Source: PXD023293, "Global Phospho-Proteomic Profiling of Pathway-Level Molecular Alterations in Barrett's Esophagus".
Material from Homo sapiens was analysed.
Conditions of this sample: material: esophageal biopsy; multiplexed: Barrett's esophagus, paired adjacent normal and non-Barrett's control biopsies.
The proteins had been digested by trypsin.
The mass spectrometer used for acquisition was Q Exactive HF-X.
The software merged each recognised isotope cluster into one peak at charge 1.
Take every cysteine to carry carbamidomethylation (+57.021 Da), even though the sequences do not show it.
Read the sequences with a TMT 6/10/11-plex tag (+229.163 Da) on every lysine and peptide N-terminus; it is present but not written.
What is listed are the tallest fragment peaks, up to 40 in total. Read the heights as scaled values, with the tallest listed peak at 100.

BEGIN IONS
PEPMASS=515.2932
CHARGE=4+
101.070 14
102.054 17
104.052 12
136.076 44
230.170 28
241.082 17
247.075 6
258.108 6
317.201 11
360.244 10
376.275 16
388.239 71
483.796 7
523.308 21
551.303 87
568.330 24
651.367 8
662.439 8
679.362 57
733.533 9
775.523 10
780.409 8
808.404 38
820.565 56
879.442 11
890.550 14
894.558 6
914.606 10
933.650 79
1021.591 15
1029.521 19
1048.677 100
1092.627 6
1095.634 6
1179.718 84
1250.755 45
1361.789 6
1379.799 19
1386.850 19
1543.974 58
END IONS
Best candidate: SAYQEAMDISKK
Match confidence: 99%
Mods: only the fixed ones
Chemical formula: C82[13C]12H155N18[15N]3O27S
Monoisotopic mass: 2057.1436 Da
Precursor error: +0.1 ppm
Cleavages seen: 11 of 11
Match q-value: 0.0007
Protein's organism: Homo sapiens
Neutral mass: 2057.144 Da
Order not shown by the fragments: none
Marked peaks: {"101.070": "Q immonium", "102.054": "E immonium", "104.052": "M immonium", "136.076": "Y immonium", "230.170": "intact tag", "247.075": "MD internal", "258.108": "QE internal", "317.201": "b1", "360.244": "a2", "376.275": "y1", "388.239": "b2", "523.308": "a3", "551.303": "b3", "651.367": "a4", "679.362": "b4", "733.533": "y2", "780.409": "a5", "808.404": "b5", "820.565": "y3", "879.442": "b6", "933.650": "y4", "1048.677": "y5", "1179.718": "y6", "1250.755": "y7", "1361.789": "y8-H2O", "1379.799": "y8"}